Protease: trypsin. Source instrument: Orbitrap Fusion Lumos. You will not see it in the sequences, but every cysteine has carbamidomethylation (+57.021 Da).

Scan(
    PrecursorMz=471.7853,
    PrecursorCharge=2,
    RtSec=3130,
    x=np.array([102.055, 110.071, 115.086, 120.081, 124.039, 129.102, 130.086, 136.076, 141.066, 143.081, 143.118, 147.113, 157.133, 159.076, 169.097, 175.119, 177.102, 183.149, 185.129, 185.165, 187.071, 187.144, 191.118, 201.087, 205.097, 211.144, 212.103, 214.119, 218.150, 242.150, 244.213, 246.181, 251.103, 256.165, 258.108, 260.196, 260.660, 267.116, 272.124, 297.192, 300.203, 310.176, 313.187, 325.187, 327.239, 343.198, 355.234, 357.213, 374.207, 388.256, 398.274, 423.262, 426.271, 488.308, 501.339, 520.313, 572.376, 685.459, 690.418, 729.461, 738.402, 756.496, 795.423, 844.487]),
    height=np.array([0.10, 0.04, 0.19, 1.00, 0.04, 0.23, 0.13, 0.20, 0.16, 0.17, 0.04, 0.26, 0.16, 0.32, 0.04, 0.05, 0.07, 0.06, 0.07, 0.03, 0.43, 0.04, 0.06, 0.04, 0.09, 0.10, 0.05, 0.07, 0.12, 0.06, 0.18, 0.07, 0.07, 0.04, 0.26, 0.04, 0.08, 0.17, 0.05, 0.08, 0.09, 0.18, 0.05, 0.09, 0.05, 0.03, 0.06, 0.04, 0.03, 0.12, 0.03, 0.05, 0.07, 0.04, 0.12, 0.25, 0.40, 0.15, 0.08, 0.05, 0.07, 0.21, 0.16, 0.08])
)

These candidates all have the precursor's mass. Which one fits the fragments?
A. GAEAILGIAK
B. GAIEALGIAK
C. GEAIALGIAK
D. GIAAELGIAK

Candidate C. In terms of matched b and y ions, the counts are 6 for A, 6 for B, 9 for C and 6 for D.

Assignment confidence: confident
Fragment matches: b2 = 187.071, y6 = 572.376, a2 = 159.076, b3 = 258.108, y1 = 147.113, y1-18 = 129.102, y8 = 756.496, y7 = 685.459, y1-17 = 130.086, y4 = 388.256, y5 = 501.339, y2 = 218.150, Imm-E = 102.055, internal-ALG = 242.150, internal-IALG = 355.234, internal-AIA = 256.165